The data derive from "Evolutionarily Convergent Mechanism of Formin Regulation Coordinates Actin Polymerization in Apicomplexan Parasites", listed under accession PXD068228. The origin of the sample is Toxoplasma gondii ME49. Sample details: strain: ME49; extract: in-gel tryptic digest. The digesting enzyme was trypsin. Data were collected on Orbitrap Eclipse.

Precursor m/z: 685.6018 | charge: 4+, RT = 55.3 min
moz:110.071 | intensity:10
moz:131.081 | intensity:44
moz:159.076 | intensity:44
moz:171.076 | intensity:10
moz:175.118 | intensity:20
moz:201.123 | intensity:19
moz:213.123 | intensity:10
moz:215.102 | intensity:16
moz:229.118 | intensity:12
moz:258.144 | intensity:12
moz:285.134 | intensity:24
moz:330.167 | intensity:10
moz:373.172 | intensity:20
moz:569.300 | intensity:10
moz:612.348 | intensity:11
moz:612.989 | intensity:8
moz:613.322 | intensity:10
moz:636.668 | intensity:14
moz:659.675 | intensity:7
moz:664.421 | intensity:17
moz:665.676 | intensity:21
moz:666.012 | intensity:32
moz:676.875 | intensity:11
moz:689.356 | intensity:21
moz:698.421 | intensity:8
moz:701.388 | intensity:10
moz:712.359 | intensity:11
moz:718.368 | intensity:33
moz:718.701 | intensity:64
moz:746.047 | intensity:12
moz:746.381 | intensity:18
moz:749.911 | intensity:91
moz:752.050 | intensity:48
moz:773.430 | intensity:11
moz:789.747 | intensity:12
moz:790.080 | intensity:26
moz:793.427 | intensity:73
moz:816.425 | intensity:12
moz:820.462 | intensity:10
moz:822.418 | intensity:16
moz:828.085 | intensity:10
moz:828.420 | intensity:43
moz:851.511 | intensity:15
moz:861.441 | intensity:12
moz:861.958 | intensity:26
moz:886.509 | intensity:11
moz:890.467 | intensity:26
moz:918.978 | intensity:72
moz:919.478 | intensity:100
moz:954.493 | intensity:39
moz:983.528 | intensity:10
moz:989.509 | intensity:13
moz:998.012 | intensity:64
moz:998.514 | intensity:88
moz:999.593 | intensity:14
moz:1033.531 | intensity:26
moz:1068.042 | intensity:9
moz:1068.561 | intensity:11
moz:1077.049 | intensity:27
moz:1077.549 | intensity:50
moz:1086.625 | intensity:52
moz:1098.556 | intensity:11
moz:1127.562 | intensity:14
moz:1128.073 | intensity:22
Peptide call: SAVDLTSASAGGHSPSGYSRPQQLPIR
Probability correct: 0.99
Mods: none
Molecular formula: C116H187N37O40
Bond coverage: 16 of 26
Protein: Uncharacterized protein (TGME49_225690, S8G5U5)
Residues: 129-155
Species: Toxoplasma gondii
Fragment assignments: {"y(1) +R": 175.118, "y(7)": 851.511, "y(12)^2+": 701.388, "y(13)^2+ +P": 749.911, "y(14)^2+ +S": 793.427, "y(15)^2+ +H": 861.958, "y(16)^2+ +G": 890.467, "y(17)^2+ +G": 918.978, "y(17)^3+": 612.989, "y(18)^2+ +A": 954.493, "y(18)^3+": 636.668, "y(19)^2+ +S": 998.012, "y(19)^3+": 665.676, "y(20)^2+ +A": 1033.531, "y(20)^3+": 689.356, "y(21)^2+ +S": 1077.049, "y(21)^3+": 718.368, "y(22)^2+ +T": 1127.562, "y(22)^3+": 752.050, "y(23)^3+ +L": 789.747, "y(24)^3+ +D": 828.085, "b(2) +SA": 159.076, "b(3) +V": 258.144, "b(4) +D": 373.172, "y(19)-17^2+": 989.509, "y(21)-18^2+": 1068.042, "b(6)-18": 569.300, "a(2)": 131.081, "DL-28 internal": 201.123, "VD internal": 215.102, "DL internal": 229.118, "DLT internal": 330.167, "imm(H)": 110.071, "y(17)^3+ 13C": 613.322, "y(19)^3+ 13C": 666.012, "y(21)^3+ 13C": 718.701, "y(23)^3+ 13C": 790.080, "y(17)^2+ 13C": 919.478, "y(19)^2+ 13C": 998.514, "y(21)^2+ 13C": 1077.549, "y(22)^2+ 13C": 1128.073}